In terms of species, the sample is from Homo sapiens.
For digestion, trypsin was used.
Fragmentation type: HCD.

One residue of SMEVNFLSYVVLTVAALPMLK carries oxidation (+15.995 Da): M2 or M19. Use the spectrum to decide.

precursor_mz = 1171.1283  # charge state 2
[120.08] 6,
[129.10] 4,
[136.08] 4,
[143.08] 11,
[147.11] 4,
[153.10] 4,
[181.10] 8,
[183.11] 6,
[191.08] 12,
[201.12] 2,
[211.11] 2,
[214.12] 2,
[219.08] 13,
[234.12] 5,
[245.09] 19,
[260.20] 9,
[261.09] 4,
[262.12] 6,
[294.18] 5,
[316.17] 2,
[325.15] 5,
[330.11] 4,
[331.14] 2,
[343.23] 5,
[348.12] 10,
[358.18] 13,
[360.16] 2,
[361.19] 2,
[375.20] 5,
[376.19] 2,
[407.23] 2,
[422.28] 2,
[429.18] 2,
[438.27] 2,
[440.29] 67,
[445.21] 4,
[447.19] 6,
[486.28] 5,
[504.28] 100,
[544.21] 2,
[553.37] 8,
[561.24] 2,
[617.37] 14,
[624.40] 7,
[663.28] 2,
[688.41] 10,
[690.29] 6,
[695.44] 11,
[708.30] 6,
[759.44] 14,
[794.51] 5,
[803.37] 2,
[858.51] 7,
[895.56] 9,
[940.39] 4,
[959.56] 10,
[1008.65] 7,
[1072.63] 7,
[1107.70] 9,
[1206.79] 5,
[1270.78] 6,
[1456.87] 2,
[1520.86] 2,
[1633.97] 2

M19 bears the modification, and the peptide is SMEVNFLSYVVLTVAALPM[+15.9949]LK. The observation of y4 at 504.28, y5 at 617.37 and y7 at 759.44 is consistent with M19 and inconsistent with M2.

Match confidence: firm
Labelled peaks: 120.08 F immonium; 129.10 y1-H2O; 136.08 Y immonium; 143.08 AA internal; 147.11 y1; 183.11 LS-H2O internal; 191.08 a2; 201.12 LS internal; 214.12 VN internal; 219.08 b2; 234.12 NF-CO internal; 245.09 PM[+15.9949] internal; 260.20 y2; 261.09 ME internal; 262.12 NF internal; 330.11 b3-H2O; 343.23 y3-CH4SO; 348.12 b3; 358.18 LPM[+15.9949] internal; 360.16 MEV internal; 361.19 VNF internal; 375.20 NFL internal; 407.23 y3; 429.18 b4-H2O; 440.29 y4-CH4SO; 447.19 b4; 486.28 y4-H2O; 504.28 y4; 544.21 b5-NH3; 553.37 y5-CH4SO; 561.24 b5; 617.37 y5; 624.40 y6-CH4SO; 688.41 y6; 690.29 b6-H2O; 695.44 y7-CH4SO; 708.30 b6; 759.44 y7; 794.51 y8-CH4SO; 803.37 b7-H2O; 858.51 y8; 895.56 y9-CH4SO; 959.56 y9; 1008.65 y10-CH4SO; 1072.63 y10; 1270.78 y12; 1456.87 y14-CH4SO; 1633.97 y15